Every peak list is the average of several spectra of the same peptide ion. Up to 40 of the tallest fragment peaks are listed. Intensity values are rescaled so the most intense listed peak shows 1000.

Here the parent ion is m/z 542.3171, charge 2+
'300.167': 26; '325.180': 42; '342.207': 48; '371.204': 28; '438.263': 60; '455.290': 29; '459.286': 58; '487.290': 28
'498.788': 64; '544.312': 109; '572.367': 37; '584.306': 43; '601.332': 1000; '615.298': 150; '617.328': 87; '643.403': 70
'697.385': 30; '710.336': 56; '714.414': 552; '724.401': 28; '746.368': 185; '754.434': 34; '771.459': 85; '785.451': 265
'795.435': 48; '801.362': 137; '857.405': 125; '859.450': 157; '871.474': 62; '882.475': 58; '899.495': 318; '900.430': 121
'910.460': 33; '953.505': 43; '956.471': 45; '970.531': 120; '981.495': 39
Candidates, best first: {"LANAIGGQALR": "almost certain"}
Modified residues: none
Residues the ladder does not order: Q8-R11
Interpreted peaks:
m/z 601.33: y_6
m/z 714.41: y_7
m/z 899.50: y_9
m/z 785.45: y_8
m/z 970.53: y_10
m/z 544.31: y_5
m/z 342.21: y_3-17
m/z 953.51: y_10-17
m/z 584.31: y_6-17
m/z 697.39: y_7-17
m/z 487.29: y_4

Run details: The sample material stems from Zea mays. The data were collected using CID fragmentation.